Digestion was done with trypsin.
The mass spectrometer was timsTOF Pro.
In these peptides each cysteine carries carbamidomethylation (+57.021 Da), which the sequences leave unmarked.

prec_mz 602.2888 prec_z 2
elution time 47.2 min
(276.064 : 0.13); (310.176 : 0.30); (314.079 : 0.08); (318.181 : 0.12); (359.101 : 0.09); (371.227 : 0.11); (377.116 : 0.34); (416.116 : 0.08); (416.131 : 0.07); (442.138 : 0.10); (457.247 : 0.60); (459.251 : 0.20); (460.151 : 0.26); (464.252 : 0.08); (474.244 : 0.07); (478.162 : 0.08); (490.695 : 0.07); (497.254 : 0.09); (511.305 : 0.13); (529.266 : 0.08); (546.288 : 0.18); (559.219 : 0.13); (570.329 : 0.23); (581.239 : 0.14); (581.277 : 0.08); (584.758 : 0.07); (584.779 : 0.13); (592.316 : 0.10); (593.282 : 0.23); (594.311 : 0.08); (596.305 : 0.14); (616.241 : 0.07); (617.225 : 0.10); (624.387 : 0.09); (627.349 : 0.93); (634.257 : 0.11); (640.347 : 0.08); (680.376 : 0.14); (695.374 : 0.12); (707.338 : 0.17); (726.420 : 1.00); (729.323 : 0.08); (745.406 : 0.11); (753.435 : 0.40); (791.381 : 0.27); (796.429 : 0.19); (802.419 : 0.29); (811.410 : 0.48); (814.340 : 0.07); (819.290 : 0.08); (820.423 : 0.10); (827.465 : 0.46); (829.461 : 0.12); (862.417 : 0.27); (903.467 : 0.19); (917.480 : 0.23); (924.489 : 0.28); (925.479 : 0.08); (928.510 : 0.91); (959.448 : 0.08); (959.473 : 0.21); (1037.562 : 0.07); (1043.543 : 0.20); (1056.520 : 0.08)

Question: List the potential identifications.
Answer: {"CDTTVGLFYK": "secure, 99%"}

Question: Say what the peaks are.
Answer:
276.064,b2
310.176,y2
318.181,internal GLF
359.101,b3-H2O
371.227,internal TVGL
377.116,b3
457.247,y3
460.151,b4-H2O
478.162,b4
559.219,b5-H2O
570.329,y4
593.282,p-H2O++
616.241,b6-H2O
627.349,y5
634.257,b6
726.420,y6
729.323,b7-H2O
827.465,y7
928.510,y8
1043.543,y9

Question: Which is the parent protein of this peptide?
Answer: Uncharacterized protein (EDS130_LOCUS6618, A0A813UXJ8, Adineta ricciae), residues 1097 to 1106 (other genes whose proteins hold it: 19).

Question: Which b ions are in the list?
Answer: b2, b3, b4 and b6.